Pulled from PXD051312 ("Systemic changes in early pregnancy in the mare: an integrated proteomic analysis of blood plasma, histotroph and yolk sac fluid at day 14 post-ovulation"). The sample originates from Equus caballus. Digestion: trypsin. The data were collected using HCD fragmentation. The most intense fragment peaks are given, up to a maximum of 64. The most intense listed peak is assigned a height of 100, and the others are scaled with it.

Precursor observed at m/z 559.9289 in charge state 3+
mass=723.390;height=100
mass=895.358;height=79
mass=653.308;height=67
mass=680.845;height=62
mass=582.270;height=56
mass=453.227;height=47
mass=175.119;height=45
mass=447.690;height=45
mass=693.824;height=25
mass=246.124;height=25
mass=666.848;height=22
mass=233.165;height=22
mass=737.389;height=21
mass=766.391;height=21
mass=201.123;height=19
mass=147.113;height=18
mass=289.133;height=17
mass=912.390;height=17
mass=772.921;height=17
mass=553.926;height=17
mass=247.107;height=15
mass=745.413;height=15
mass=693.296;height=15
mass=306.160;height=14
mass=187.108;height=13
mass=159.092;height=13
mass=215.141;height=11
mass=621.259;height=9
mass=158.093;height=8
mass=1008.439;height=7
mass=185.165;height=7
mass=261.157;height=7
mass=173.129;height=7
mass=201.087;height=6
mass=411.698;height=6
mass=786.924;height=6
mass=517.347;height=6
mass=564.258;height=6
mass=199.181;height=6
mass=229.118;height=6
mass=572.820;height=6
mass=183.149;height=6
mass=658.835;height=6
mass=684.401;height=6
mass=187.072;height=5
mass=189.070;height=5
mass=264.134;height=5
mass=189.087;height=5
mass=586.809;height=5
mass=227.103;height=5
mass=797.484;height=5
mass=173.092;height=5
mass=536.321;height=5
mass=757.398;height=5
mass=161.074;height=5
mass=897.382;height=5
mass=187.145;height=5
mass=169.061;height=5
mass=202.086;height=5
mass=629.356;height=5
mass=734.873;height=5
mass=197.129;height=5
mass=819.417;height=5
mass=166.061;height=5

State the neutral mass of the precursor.
Neutral mass = 3 × (m/z − 1.00728) = 1676.765 Da.

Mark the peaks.
175.119: y1 +R, 306.160: y2 +M, 453.227: y3 +F, 582.270: y4 +E, 653.308: y5 +A, 766.391: y6 +L, 693.824: y11 2+, 912.390: b7, 158.093: y1-NH3, 289.133: y2-NH3, 564.258: y4-H2O, 693.296: b5-NH3, 895.358: b7-NH3, 447.690: b7-H2O 2+, 1008.439: b8-NH3, 264.134: a2, 553.926: prec-H2O 3+, 173.092: AE-CO internal, 201.087: AE internal, 201.123: DL-CO internal, 229.118: DL internal

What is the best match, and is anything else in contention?
1) QYFRDSDLAEFMR, probability 99%